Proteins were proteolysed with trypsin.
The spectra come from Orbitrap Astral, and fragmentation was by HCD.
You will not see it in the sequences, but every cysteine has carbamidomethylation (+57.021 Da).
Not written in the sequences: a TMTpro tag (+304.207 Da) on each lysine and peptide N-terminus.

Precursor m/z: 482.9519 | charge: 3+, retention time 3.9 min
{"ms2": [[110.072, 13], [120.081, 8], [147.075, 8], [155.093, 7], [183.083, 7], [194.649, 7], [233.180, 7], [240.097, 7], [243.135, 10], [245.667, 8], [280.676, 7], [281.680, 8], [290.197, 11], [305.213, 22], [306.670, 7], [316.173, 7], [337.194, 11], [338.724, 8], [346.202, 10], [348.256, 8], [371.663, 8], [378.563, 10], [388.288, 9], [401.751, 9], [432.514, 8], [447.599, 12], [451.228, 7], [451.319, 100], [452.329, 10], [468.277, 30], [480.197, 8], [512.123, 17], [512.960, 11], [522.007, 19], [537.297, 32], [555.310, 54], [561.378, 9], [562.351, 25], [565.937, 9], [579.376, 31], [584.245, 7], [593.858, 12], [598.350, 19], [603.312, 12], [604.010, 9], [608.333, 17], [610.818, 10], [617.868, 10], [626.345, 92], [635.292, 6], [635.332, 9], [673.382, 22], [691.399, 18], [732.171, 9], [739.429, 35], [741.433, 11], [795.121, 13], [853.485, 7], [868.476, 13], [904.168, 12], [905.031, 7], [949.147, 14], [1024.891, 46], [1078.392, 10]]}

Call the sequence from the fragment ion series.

Taking the precursor at m/z 482.9519 with its charge of 3+, we get a neutral mass of 1445.834 Da.

We read the b series from the N-terminus, starting from a proton (1.007):
b1 468.277: +467.270 = Y with the terminal +304.21
b2 555.310: +87.033 = S
b3 626.345: +71.035 = A
b4 739.429: +113.084 = L/I
b5 868.476: +129.047 = E
From the last b ion to the whole peptide (MH+ - H2O): 560.35 = a gap consistent with K(+304.21) + Q

Sequence with mass gaps: YSALE<560.35>. L is written for L/I.

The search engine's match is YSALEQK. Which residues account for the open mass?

560.35: QK(tmtpro), 560.361 by calculation
The whole peptide comes to 1445.838 Da, against 1445.834 measured.

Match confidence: 0.99
Identified fragments:
y1	451.32
y2	579.38
y2^2	290.20
b1	468.28
b2	555.31
b3	626.35
b4	739.43
b5	868.48
y2-NH3	562.35
y2-NH3^2	281.68
y3-NH3	691.40
y3-NH3^2	346.20
b2-H2O	537.30
b3-H2O	608.33
a3	598.35
internal LE	243.14
cleaved tag	305.21